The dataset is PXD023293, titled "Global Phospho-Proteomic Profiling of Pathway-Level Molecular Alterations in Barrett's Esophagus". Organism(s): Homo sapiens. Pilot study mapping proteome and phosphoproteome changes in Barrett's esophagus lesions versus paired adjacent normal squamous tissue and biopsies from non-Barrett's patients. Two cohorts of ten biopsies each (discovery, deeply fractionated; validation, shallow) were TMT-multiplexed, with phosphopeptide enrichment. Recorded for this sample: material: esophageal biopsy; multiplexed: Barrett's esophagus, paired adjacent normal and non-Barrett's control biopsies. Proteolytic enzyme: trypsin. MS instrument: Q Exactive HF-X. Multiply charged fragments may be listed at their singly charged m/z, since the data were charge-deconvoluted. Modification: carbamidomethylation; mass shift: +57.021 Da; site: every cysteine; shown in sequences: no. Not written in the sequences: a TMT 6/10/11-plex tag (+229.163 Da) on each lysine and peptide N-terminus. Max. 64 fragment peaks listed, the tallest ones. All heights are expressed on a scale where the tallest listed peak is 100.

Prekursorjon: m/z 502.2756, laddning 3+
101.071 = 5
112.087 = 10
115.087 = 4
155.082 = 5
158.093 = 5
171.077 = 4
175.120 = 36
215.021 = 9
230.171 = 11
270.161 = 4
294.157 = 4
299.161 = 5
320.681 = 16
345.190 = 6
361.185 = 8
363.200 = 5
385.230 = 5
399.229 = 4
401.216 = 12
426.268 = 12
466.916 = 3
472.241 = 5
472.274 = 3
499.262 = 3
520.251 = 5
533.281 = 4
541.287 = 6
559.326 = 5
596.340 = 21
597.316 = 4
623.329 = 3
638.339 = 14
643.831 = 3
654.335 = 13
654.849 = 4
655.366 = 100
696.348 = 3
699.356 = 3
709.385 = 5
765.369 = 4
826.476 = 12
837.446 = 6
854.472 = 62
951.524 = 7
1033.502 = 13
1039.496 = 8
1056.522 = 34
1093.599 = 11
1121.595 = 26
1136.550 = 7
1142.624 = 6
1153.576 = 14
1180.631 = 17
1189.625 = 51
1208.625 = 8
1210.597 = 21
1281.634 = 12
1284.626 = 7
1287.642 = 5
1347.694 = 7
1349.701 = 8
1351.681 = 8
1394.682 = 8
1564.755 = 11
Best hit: TSDKHDSTR
Probability: 0.85
Molecular formula: C56[13C]8H107N17[15N]2O22 | Precursor error: +0.2 ppm | Bond coverage: 3 of 8 | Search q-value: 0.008 | Protein match: E3 ubiquitin-protein ligase RBBP6 (RBBP6, Q7Z6E9) | Position in protein: 1452-1460 | Taxon: Homo sapiens
Peak identities: 175.120 = y1 +R; 363.200 = y3 +ST; 533.281 = b3 +TSD; 1142.624 = b6 +KHD; 158.093 = y1-NH3; 345.190 = y3-H2O; 112.087 = imm(R-NH3); 230.171 = tag ion